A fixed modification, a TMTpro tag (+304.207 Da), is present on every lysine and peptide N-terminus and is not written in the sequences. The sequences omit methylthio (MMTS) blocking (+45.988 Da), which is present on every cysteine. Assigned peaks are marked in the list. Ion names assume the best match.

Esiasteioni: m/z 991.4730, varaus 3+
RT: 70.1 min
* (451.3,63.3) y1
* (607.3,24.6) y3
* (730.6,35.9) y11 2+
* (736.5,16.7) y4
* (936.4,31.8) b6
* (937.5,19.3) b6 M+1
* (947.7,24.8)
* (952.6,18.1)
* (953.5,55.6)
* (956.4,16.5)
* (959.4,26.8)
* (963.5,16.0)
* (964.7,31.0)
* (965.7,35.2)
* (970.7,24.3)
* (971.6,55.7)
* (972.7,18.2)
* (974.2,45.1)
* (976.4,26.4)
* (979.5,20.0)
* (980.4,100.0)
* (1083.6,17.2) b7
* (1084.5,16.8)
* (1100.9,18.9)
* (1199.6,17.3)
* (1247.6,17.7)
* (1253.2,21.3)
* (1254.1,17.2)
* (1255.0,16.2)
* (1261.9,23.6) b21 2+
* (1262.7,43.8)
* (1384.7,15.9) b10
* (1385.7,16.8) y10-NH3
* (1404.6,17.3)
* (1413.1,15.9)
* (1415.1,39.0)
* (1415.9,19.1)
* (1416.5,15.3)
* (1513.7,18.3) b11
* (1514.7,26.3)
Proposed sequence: NSESTLFDSVEGDGAM[Oxidation]M[Oxidation]EEGVK
Estimated probability: 90%
Mods: oxidation on M16 and oxidation on M17
Formula: C111[13C]14H200N26[15N]4O48S2
Monoisotopic mass: 2971.3924 Da
Precursor mass error: +1.6 ppm
Intensity explained: 26%
Protein: Transcription termination factor 1 (TTF1, Q15361)
Residues: 413-434
Species: Homo sapiens

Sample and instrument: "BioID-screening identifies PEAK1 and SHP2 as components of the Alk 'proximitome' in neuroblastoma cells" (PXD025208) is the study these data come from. Biological source: Homo sapiens. The sample: strain: neuroblastoma cell line expressing inducible ALK-BirA*; material: cells; extract: streptavidin pull-down of biotinylated proteins. The digesting enzyme was trypsin. MS instrument: Orbitrap Fusion Lumos | fragmentation: CID. The fragment scans are low resolution (about ±0.5 m/z).